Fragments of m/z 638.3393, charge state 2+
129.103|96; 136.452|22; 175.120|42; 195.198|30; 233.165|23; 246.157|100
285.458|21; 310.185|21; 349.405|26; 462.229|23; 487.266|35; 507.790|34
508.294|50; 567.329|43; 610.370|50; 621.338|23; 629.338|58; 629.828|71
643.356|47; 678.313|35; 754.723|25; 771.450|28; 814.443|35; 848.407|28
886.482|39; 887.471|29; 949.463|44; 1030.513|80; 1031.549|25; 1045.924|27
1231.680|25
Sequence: IGRTGLSESEAR (99%)
Formula: C51H90N18O20
Monoisotopic mass: 1274.6579 Da
Explained intensity: 44%
Backbone bonds with an ion: 6 of 11
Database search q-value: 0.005
Specificity: one end was not made by the enzyme
Ions assigned:
y1: 175.120
y2: 246.157
y4: 462.229
y6: 678.313
y8: 848.407
y9: 949.463
b8: 814.443
b10: 1030.513
b3-NH3: 310.185
precursor-H2O^2: 629.338
precursor-NH3^2: 629.828

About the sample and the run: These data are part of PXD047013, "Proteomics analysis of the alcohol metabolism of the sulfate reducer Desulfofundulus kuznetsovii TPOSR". The biological material was derived from Desulfofundulus sp. TPOSR. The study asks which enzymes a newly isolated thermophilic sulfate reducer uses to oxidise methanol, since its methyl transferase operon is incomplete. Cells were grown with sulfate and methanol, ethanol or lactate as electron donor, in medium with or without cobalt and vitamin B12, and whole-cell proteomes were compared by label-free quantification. Sample details: strain: TPOSR (DSM 110707); genome: GCF_011393055.1; material: cells; treatment: methanol (20 mM) as electron donor; time: mid-exponential phase. Proteins were digested with trypsin. MS instrument: Orbitrap Exploris 480 | fragmentation: HCD.